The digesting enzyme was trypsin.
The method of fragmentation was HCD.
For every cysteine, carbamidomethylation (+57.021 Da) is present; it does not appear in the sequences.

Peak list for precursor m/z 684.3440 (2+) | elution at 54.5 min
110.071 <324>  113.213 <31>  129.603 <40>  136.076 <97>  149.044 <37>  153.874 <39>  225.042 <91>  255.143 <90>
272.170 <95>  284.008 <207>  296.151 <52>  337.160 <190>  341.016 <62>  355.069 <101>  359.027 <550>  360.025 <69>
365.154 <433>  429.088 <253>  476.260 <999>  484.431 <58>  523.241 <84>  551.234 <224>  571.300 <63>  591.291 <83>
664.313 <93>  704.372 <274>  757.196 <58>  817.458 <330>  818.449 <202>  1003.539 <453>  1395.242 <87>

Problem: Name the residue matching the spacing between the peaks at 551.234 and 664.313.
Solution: Measured gap 113.079 versus residue mass 113.084: a match to leucine or isoleucine (L/I).

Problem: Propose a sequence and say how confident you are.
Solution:
  (+42.01)-GQHWLLDGFPR, 0.99

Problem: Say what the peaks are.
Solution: 476.26 y4 | 1003.54 y8 | 365.15 b3 | 817.46 y7 | 110.07 immonium H | 704.37 y6 | 551.23 b4 | 337.16 a3 | 272.17 y2 | 664.31 b5 | 255.14 y2-NH3 | 523.24 a4 | 591.29 y5 | 296.15 y5++

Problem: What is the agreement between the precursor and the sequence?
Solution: With a calculated m/z of 684.3464, the error comes to -3.5 ppm.

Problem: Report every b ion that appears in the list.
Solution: b3, b4 and b5.